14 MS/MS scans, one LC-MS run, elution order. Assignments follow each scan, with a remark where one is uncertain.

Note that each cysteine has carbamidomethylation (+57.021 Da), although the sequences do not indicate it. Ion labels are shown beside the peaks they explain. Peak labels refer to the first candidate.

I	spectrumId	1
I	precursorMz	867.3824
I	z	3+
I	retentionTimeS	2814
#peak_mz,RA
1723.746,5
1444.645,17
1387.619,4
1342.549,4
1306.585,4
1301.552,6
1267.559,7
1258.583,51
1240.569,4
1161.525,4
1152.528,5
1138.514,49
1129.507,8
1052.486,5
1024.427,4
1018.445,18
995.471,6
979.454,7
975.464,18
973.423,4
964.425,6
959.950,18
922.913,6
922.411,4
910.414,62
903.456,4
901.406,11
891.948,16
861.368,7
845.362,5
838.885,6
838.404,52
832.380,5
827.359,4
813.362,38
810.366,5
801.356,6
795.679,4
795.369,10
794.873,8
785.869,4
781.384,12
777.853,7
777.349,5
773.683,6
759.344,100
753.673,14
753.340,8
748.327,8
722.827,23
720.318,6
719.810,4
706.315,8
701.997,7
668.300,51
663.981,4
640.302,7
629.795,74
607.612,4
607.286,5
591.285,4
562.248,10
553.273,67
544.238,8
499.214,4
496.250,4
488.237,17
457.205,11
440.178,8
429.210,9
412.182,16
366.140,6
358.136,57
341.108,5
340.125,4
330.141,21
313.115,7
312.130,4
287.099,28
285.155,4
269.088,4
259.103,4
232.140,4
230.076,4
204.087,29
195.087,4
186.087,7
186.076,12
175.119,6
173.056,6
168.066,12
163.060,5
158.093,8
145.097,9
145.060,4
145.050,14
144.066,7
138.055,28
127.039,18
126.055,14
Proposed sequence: no confident match
Neutral mass: 2599.125 Da

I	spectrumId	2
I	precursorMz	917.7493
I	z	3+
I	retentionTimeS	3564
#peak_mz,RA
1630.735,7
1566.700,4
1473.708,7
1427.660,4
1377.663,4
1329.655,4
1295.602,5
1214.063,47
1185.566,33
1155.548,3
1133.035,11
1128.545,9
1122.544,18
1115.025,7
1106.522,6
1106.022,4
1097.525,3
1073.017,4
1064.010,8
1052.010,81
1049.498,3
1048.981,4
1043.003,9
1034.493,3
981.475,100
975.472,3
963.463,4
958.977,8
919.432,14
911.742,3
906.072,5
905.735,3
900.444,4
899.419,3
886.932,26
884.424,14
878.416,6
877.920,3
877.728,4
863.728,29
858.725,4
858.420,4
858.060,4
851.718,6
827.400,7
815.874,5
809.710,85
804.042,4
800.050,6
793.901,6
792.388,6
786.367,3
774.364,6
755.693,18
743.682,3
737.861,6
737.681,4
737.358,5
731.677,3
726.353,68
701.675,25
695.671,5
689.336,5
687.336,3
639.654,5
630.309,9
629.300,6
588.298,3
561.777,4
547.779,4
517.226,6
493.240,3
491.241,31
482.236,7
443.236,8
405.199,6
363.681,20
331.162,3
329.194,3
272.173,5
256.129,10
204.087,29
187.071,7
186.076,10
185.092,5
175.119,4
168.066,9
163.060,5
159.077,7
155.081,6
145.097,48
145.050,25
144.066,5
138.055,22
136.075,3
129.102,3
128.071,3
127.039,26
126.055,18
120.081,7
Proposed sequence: unknown
Neutral mass: 2750.226 Da

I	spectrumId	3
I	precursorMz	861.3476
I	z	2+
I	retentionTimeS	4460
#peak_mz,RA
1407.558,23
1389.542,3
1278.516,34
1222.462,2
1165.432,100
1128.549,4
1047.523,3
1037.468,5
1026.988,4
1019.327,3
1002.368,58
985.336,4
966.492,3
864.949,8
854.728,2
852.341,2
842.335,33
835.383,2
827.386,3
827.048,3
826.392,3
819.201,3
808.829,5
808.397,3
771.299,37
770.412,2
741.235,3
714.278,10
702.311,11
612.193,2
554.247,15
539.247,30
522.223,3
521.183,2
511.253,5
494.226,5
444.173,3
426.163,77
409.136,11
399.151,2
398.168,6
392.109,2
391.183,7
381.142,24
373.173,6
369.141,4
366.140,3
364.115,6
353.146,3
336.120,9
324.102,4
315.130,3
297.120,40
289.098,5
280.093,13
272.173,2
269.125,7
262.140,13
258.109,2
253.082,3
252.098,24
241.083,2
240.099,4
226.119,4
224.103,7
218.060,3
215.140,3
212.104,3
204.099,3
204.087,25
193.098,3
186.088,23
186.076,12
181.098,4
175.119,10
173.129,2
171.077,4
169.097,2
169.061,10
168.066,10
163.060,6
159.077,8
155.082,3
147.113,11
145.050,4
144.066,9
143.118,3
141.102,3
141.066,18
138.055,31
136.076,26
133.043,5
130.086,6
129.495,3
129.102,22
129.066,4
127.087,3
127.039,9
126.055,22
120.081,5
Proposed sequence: unassigned
Neutral mass: 1720.681 Da

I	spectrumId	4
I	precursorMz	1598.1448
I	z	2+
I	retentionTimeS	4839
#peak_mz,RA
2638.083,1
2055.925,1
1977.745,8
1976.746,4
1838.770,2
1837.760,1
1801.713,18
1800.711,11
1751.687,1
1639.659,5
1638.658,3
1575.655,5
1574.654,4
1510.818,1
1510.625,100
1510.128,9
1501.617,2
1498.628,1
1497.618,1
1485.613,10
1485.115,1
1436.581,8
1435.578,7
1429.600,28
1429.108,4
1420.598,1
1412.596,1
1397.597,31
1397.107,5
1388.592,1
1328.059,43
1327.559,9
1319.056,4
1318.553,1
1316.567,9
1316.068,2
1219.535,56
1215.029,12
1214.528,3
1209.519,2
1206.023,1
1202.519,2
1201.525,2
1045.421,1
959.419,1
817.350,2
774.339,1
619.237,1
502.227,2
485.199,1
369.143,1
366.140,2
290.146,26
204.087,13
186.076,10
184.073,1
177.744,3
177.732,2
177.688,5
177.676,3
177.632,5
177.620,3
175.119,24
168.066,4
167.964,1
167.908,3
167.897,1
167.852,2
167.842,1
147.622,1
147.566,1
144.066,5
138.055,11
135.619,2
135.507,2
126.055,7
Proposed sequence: unknown
Neutral mass: 3194.275 Da

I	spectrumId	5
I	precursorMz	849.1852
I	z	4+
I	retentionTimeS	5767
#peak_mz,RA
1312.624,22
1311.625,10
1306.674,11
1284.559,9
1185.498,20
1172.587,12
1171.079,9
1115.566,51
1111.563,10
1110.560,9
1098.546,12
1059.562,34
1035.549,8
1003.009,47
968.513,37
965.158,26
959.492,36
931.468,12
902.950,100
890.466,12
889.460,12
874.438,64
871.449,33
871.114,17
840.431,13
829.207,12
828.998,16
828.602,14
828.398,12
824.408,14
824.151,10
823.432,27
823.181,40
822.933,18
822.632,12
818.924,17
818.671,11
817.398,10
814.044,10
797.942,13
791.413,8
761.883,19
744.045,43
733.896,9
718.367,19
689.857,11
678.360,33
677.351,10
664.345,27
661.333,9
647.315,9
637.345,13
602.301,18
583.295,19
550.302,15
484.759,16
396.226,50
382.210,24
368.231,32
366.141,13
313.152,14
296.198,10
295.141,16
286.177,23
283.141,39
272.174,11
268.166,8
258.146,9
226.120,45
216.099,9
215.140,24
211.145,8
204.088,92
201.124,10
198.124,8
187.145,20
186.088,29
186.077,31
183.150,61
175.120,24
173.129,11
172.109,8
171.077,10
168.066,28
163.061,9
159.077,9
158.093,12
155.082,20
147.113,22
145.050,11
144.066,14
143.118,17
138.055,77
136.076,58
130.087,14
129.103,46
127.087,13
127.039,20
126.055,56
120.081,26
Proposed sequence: no confident match
Neutral mass: 3392.712 Da

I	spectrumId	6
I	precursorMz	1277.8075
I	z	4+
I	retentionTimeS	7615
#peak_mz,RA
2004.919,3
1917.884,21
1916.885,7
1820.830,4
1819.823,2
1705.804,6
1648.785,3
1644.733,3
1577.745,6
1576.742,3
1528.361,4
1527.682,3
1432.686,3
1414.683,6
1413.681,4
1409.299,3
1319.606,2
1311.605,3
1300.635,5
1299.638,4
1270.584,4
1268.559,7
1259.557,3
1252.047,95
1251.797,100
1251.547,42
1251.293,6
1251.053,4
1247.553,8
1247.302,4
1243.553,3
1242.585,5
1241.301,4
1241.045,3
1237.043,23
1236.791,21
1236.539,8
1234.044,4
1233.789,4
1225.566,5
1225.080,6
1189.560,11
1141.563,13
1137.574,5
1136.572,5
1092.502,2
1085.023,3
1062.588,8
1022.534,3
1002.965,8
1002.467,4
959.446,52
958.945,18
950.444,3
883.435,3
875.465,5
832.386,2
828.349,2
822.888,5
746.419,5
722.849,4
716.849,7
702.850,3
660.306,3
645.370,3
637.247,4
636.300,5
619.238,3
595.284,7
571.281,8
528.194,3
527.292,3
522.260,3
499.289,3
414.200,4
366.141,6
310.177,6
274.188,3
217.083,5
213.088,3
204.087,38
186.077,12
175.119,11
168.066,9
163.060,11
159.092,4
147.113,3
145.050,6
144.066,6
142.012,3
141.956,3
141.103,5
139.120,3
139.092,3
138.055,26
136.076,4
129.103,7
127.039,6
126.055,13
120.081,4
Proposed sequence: no peptide assigned
Neutral mass: 5107.201 Da

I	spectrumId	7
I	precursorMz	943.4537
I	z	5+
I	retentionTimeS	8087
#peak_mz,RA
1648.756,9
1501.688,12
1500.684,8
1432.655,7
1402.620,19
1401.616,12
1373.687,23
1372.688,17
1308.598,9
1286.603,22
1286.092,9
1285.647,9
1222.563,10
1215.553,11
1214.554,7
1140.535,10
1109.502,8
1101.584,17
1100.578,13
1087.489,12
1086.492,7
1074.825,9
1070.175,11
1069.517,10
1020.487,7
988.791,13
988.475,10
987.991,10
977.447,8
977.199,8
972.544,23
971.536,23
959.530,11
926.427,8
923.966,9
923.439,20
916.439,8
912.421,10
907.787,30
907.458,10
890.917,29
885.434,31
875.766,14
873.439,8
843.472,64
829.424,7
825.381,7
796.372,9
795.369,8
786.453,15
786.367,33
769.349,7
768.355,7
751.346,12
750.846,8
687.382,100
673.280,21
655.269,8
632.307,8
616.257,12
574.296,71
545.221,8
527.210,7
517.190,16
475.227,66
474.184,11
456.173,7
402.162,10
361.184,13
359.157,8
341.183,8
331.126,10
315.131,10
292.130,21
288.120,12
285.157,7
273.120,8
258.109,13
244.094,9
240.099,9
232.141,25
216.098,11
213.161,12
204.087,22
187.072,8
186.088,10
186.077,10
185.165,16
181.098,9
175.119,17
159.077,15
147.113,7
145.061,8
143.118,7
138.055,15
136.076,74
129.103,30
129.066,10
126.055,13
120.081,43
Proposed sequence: no reliable match
Neutral mass: 4712.232 Da

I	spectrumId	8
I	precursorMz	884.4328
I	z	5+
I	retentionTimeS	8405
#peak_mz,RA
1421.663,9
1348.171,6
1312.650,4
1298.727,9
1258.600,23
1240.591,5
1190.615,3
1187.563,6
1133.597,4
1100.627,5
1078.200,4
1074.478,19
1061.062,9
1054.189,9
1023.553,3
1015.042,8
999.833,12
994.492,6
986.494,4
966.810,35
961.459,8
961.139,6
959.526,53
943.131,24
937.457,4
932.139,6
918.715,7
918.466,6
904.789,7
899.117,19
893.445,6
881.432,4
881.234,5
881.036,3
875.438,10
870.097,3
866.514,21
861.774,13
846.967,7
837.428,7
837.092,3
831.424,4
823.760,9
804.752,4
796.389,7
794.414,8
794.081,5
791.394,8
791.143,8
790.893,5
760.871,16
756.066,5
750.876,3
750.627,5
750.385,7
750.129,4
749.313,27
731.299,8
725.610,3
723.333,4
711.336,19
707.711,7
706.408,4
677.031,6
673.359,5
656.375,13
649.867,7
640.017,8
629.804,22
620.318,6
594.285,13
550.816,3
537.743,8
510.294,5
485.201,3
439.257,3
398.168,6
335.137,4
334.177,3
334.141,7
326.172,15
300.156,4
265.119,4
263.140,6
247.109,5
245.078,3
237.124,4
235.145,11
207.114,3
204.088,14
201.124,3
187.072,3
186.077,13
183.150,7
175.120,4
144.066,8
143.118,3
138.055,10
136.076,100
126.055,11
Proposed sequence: not identified
Neutral mass: 4417.128 Da

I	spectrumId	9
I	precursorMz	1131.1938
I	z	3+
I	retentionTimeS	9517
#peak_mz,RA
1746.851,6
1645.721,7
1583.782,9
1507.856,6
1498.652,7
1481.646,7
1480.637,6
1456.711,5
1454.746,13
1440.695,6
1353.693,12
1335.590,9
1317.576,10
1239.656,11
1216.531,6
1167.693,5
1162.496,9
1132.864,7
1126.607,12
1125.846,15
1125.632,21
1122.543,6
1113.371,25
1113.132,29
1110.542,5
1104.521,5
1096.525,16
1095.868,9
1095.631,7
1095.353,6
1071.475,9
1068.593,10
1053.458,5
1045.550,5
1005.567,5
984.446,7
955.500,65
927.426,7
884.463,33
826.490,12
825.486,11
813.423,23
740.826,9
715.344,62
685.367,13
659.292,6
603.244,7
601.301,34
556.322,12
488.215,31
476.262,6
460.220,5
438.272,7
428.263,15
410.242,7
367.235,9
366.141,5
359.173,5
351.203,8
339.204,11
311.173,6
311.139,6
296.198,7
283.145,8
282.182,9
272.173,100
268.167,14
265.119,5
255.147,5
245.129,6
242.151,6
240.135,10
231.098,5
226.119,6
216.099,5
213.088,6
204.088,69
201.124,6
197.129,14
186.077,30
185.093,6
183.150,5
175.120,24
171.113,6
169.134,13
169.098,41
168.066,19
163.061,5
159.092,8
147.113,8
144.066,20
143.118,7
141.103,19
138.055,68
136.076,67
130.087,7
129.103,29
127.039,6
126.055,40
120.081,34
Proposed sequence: no peptide assigned
Neutral mass: 3390.560 Da

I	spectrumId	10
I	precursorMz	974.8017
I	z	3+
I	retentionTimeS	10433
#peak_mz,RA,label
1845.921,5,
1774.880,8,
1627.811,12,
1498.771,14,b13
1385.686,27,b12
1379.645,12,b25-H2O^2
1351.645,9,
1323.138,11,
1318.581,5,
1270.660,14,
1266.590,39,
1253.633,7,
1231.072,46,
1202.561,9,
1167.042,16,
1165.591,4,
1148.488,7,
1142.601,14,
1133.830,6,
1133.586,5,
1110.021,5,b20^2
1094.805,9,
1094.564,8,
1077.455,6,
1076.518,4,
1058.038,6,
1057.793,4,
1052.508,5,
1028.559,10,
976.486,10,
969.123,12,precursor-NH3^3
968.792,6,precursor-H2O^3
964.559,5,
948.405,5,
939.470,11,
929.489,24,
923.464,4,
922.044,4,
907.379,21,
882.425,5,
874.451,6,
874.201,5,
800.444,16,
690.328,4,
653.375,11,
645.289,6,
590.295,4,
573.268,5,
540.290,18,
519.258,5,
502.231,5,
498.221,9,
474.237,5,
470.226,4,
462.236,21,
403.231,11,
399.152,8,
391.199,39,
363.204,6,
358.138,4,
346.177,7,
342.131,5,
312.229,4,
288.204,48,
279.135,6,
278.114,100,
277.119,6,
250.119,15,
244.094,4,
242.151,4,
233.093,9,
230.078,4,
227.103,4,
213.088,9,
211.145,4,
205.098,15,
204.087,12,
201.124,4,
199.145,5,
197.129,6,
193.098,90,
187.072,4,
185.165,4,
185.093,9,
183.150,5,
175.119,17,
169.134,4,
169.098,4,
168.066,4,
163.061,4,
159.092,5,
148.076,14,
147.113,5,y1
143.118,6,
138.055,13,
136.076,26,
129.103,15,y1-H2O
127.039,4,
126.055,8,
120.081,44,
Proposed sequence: QNIERTKTQNDGITETNTSSQSNMPK, probability 0.40; or FGGVTGAPPAEEACQM(ox)CEGERRAAVVR isolated at M+1, probability 0.20
Neutral mass: 2921.383 Da

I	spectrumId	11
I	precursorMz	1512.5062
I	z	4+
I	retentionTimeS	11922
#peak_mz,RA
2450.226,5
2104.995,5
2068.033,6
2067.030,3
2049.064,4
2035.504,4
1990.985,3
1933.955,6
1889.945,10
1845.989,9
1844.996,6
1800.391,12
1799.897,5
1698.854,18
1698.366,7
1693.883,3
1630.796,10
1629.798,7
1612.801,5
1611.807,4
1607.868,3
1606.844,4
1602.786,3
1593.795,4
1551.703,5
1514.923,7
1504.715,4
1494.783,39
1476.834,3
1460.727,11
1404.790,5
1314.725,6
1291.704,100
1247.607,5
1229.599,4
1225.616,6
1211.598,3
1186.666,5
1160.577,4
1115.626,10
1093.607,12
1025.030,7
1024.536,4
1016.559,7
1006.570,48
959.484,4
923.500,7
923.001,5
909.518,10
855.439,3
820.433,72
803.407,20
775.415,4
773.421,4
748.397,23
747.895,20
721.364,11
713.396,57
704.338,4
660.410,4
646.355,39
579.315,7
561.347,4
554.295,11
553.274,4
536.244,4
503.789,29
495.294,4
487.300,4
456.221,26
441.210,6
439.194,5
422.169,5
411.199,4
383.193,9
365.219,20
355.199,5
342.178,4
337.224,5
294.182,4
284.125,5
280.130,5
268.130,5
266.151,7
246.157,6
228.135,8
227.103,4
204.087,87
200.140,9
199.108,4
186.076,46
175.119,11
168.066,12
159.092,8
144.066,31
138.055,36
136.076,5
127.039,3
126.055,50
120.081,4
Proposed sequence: no confident match
Neutral mass: 6045.996 Da

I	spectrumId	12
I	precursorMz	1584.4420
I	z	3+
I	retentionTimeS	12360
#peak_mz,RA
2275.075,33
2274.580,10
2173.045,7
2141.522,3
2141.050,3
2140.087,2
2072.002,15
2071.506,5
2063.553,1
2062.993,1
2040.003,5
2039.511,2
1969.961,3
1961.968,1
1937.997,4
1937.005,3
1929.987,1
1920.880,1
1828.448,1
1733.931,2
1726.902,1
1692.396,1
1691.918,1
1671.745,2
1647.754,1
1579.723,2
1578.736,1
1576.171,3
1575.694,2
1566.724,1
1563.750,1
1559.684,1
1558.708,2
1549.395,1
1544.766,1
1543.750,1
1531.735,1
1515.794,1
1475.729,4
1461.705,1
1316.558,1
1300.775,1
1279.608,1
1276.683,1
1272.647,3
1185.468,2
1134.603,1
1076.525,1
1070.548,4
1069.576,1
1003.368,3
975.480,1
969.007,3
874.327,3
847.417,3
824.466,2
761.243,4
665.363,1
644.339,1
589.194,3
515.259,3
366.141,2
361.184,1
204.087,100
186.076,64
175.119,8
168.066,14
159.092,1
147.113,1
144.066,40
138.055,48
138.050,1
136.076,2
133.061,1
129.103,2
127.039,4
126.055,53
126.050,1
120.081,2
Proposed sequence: none found
Neutral mass: 4750.304 Da

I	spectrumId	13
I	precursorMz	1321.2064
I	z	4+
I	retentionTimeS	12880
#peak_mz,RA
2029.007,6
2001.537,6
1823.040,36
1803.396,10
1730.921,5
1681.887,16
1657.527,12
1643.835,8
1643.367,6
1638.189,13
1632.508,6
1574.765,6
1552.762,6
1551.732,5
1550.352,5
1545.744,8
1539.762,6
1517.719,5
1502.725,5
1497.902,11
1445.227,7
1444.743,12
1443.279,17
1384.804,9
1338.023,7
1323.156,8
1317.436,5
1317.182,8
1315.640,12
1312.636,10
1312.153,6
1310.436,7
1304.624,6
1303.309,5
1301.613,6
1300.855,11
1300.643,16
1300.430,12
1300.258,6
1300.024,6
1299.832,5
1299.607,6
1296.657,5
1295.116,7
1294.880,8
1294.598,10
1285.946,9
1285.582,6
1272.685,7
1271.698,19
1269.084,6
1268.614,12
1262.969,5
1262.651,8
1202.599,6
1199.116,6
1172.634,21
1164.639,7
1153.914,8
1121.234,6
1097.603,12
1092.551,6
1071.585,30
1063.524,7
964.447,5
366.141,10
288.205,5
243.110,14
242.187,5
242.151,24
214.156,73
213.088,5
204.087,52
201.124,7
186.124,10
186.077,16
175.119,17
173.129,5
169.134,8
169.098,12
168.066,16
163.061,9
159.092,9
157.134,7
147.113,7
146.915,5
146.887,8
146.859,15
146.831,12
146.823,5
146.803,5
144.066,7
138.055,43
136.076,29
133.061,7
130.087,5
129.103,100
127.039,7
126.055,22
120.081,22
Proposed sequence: unidentified
Neutral mass: 5280.796 Da

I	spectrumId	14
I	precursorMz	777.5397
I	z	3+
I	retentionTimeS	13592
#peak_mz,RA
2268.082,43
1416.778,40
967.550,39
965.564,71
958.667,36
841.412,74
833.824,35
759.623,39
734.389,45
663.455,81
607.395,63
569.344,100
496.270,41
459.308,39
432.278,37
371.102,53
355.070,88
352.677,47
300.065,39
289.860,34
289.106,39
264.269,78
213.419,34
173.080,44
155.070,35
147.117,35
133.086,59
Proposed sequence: unidentified
Neutral mass: 2329.597 Da

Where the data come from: The sample material stems from Bombyx mori. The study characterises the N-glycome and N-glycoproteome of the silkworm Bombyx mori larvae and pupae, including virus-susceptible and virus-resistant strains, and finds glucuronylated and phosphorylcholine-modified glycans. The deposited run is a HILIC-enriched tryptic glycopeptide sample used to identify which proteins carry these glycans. Silkworm proteins, HILIC-enriched and trypsin-digested in solution (or gel bands in-gel digested), run on an Ultimate 3000 nano-HPLC with PepMap precolumn and a Q Exactive HF by LC-MS/MS. Recorded for this sample: extract: HILIC glycopeptide enrichment, trypsin in-solution digest. Protein cleavage by trypsin. Precursors were fragmented using HCD; instrument: Q Exactive HF.